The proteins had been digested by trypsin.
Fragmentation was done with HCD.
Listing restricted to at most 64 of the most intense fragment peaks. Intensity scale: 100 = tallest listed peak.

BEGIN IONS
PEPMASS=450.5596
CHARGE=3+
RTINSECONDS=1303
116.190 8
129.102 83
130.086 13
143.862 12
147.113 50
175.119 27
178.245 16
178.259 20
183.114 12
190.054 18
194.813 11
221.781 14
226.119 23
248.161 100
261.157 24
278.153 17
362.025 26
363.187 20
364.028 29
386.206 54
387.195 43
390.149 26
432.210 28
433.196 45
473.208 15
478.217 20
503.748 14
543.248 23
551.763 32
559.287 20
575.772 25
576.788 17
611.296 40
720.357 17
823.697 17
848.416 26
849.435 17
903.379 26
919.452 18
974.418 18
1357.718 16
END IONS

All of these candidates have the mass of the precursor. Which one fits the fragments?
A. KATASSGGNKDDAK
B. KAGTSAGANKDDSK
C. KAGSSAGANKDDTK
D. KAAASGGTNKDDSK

Selected: C, KAGSSAGANKDDTK. Per candidate, the matched b and y ions number 3 for A, 3 for B, 12 for C and 3 for D.

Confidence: 0.99
Assigned peaks:
- 129.102: y1-18
- 130.086: y1-17
- 147.113: y1
- 183.114: b2-17
- 248.161: y2
- 363.187: y3
- 387.195: y7-18^2+
- 478.217: y4
- 503.748: y10^2+
- 543.248: b12-17^2+
- 551.763: b12^2+
- 559.287: b7
- 575.772: y12^2+
- 611.296: y13^2+
- 720.357: y6
- 848.416: y8
- 919.452: y9